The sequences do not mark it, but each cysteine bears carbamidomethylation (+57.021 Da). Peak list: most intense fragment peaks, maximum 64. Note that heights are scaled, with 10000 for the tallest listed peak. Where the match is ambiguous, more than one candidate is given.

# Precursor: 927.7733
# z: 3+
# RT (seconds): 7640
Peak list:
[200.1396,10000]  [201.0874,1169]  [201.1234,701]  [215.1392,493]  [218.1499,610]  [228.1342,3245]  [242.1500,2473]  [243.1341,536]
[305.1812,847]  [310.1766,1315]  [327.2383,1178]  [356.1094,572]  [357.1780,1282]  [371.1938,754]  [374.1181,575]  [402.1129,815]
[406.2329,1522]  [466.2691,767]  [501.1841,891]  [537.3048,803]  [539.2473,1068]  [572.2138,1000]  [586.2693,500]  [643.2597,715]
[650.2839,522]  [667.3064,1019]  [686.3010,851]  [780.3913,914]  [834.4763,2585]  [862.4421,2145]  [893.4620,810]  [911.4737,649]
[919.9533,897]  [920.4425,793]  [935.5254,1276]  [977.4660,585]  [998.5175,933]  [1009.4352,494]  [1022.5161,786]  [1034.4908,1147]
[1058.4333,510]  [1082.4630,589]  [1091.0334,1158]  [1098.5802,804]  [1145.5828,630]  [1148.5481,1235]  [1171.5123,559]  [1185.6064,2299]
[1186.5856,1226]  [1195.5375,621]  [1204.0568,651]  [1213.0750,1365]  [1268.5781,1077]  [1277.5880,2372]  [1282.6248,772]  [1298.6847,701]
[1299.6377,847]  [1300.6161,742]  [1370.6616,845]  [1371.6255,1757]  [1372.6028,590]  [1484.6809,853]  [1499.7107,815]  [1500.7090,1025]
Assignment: NIEEDLNDDGLRDHFSSFGTITSAK
Estimated probability: 99%
Theoretical neutral mass: 2780.2889 Da; Error: +3.3 ppm; Explained intensity: 49%; Bonds covered: 14 of 24; Source protein: Polyadenylate-binding protein (pab-2, Q19579); Species: Caenorhabditis elegans; Measured neutral mass: 2780.298 Da
Explained peaks: 218.1499 = y2; 305.1812 = y3; 406.2329 = y4; 911.4737 = y9; 998.5175 = y10; 1145.5828 = y11; 862.4421 = y16^2+; 919.9533 = y17^2+; 977.4660 = y18^2+; 1034.4908 = y19^2+; 1091.0334 = y20^2+; 1148.5481 = y21^2+; 1213.0750 = y22^2+; 1277.5880 = y23^2+; 228.1342 = b2; 357.1780 = b3; 1058.4333 = b9; 201.1234 = y2-NH3; 893.4620 = y9-H2O; 1204.0568 = y22-H2O^2+; 1268.5781 = y23-H2O^2+; 200.1396 = a2; 215.1392 = internal TI; 243.1341 = internal IE; 356.1094 = internal EED-H2O; 374.1181 = internal EED
Probably co-isolated: AEIGCQERPDGSAILSYTPTVAGVYK, 3+, precursor 928.13. Ions: 201.0874 = b2; 310.1766 = y2; 371.1938 = b4; 466.2691 = y4; 537.3048 = y5; 834.4763 = y8; 935.5254 = y9; 1098.5802 = y10; 1484.6809 = b14

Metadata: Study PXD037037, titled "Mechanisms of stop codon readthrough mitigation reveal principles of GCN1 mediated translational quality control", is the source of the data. The study covers Caenorhabditis elegans and Homo sapiens. The proteins were cleaved with trypsin. The instrument was Q Exactive HF, and the fragmentation method was HCD.